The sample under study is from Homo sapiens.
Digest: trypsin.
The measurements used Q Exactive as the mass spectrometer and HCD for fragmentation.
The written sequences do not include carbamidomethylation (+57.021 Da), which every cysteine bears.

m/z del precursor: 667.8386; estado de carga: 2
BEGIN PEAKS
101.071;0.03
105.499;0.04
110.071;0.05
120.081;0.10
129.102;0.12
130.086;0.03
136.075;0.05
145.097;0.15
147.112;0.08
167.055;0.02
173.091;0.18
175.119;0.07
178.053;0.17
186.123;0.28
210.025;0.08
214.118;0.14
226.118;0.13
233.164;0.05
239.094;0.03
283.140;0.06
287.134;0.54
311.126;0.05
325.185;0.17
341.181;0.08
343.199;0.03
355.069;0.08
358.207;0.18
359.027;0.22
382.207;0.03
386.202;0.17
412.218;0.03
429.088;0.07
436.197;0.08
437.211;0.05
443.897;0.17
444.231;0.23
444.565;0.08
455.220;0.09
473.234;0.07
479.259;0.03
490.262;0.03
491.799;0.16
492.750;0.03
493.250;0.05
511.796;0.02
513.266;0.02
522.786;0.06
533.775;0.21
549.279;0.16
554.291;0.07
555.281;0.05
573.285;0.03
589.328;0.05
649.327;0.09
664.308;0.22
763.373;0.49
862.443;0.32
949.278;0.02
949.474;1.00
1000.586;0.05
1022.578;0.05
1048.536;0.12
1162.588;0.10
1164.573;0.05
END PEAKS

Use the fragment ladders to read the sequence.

The precursor, m/z 667.8386 with charge state 2+, has neutral mass 1333.663 Da.

y ladder as read from the C-terminus, with water plus a proton (19.018) as the base:
y1 175.119: +156.101 = R
y3 436.197: +261.078 = a mass that would fit C(+57.02) + T, or M(+15.99) + N
y4 549.279: +113.082 = L/I
y5 664.308: +115.029 = D
y6 763.373: +99.065 = V
y7 862.443: +99.070 = V
y8 949.474: +87.031 = S
y9 1048.536: +99.062 = V
y10 1162.588: +114.052 = N
Delta mass, final y ion to intact peptide (MH+): 172.08 = a mass that would fit A + T

From a start of one proton (1.007), the b ions read from the N-terminal end:
b2 173.091: +172.084 = a mass that would fit A + T
b3 287.134: +114.043 = N
b4 386.202: +99.068 = V
b5 473.234: +87.032 = S

Result: {172.084}NVSVVDL{261.078}R, incomplete where a mass is shown. Any L could be I.

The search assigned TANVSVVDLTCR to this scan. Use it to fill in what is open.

172.084: TA, 172.085 by calculation
261.078: TC[Carbamidomethyl], 261.078 by calculation
Calculated mass 1333.666 Da; observed 1333.663 Da.

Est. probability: 0.99
Identified fragments: 949.474 -> y(8) | 287.134 -> b(3) | 763.373 -> y(6) | 862.443 -> y(7) | 186.123 -> internal NV-CO | 664.308 -> y(5) | 358.207 -> a(4) | 173.091 -> b(2) | 386.202 -> b(4) | 549.279 -> y(4) | 145.097 -> a(2) | 214.118 -> internal NV | 1048.536 -> y(9) | 1162.588 -> y(10) | 455.220 -> b(5)-H2O | 436.197 -> y(3) | 554.291 -> b(6)-H2O | 473.234 -> b(5) | 175.119 -> y(1) | 555.281 -> b(6)-NH3 | 573.285 -> y(10)-NH3++